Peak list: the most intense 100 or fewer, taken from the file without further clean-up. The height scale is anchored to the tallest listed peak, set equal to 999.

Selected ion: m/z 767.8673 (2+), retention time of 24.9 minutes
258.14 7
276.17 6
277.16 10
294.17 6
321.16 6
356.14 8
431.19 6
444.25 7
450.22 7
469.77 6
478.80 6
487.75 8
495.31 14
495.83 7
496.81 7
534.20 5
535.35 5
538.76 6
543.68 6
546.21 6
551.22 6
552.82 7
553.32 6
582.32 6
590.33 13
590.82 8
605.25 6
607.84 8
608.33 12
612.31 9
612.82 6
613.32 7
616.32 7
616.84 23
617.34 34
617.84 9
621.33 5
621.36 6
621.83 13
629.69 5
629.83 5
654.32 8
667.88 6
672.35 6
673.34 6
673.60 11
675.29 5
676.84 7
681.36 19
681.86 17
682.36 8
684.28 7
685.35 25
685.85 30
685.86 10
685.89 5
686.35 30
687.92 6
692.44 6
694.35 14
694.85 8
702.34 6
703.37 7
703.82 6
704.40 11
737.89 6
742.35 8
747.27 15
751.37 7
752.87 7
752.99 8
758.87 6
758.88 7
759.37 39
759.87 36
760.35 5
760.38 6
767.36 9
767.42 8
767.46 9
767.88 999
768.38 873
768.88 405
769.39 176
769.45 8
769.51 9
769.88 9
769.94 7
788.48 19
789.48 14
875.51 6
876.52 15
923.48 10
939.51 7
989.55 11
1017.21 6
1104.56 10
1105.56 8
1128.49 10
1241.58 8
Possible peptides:
1. (ac)-MEQDNSPRKIQF: 99%
Mods: acetylation on the N-terminus | Calculated monoisotopic mass: 1533.7246 Da | Precursor mass error: -2.9 ppm | Cleavages seen: 9 of 11 | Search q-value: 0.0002 | Species: Homo sapiens | Neutral mass: 1533.720 Da
Identified fragments:
685.35 b11++
616.84 y10++
788.48 y6+
681.36 y11++
747.27 b6+
495.31 y8++
989.55 y8+
1104.56 y9+
277.16 y2-NH3+
1128.49 b9+
1105.56 y9+ iso1
1241.58 b10+
758.88 precursor-H2O++
294.17 y2+
546.21 b4+
875.51 y7+
276.17 y2-H2O+
431.19 b3+

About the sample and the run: Taxonomy: Homo sapiens. Sample conditions: material: neural retina; clinical group: healthy (no visual impairment). enzyme=chymotrypsin. Measured on timsTOF Pro 2. Fragment masses are of low resolution, good to about 0.5 m/z.